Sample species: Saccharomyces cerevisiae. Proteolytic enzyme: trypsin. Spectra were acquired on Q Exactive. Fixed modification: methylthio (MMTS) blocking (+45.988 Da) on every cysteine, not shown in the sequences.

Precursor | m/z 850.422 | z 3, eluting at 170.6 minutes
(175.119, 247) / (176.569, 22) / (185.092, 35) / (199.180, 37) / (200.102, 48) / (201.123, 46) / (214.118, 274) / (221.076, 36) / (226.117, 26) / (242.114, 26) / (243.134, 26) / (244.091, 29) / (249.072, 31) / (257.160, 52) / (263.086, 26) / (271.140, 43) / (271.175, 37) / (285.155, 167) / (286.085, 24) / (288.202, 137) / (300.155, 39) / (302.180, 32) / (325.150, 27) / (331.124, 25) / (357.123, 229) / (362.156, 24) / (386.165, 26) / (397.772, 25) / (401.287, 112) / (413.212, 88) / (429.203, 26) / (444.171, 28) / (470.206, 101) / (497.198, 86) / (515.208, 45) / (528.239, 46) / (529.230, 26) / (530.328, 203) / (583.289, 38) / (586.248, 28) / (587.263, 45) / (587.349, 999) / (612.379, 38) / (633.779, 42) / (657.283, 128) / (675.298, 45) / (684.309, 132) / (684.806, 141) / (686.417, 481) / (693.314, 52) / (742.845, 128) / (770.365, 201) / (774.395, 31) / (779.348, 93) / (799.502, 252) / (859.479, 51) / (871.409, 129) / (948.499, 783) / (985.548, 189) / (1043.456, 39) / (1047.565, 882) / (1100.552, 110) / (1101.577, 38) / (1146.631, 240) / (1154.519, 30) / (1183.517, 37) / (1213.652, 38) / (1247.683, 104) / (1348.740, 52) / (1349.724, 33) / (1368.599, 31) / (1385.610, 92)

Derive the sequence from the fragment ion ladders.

A neutral mass of 2548.244 Da follows from the precursor at m/z 850.422 with charge 3+.

The y ladder begins at 19.018 (water plus a proton) and is read from the C-terminus:
y1 175.119: +156.101 = R
y2 288.202: +113.083 = L/I
y3 401.287: +113.085 = L/I
y4 530.328: +129.041 = E
y5 587.349: +57.021 = G
y6 686.417: +99.068 = V
y7 799.502: +113.085 = L/I
y8 948.499: +148.997 = C(+45.99)
y9 1047.565: +99.066 = V
y10 1146.631: +99.066 = V
y11 1247.683: +101.052 = T
y12 1348.740: +101.057 = T
From the last y ion to the whole peptide (MH+): 1200.51 = residues not identified by this step

b ladder, starting at 1.007 for a proton, read from the N-terminus:
b ion 214.118: +213.111 = a gap that fits G + R, or N + V (order open)
b ion 285.155: +71.037 = A
b ion 413.212: +128.057 = Q
b ion 528.239: +115.027 = D
b ion 657.283: +129.044 = E
b ion 770.365: +113.082 = L/I
b ion 871.409: +101.044 = T
b ion 1043.456: +172.047 = a gap that fits D + G (order open)

From b 1043.456, y 1348.740 and the neutral mass: 158.06 = a gap that fits A + S, or G + T (order open)

From these steps alone: <213.111>AQDELT<172.047><158.06>TTVVCLVGELLR. Any L could be I.

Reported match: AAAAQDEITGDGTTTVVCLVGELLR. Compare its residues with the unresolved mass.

213.111 Da is AAA, whose residues add up to 213.111.
172.047 Da is GD, whose residues add up to 172.048.
158.06 Da is GT, whose residues add up to 158.069.
Peptide mass: 2548.251 Da (calculated).

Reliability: 0.99
Annotated peaks: y1 (175.119); int(AQ) (200.102); int(TV) (201.123); b3 (214.118); int(VC-CO) (221.076); int(EI) (243.134); int(QD) (244.091); int(VC) (249.072); a4 (257.160); int(CL) (263.086); int(AAQ) (271.140); y2-NH3 (271.175); b4 (285.155); y2 (288.202); int(GEL) (300.155); int(TGDG) (331.124); int(VCL) (362.156); int(AAQD) (386.165); y3 (401.287); b5 (413.212); int(AQDE) (444.171); b6 (528.239); y4 (530.328); y5 (587.349); b7 (657.283); y6 (686.417); b8 (770.365); y7 (799.502); b9 (871.409); y8 (948.499); b11 (1043.456); y9 (1047.565); y10 (1146.631); b13-H2O (1183.517); y11 (1247.683); y12 (1348.740); b15-H2O (1385.610)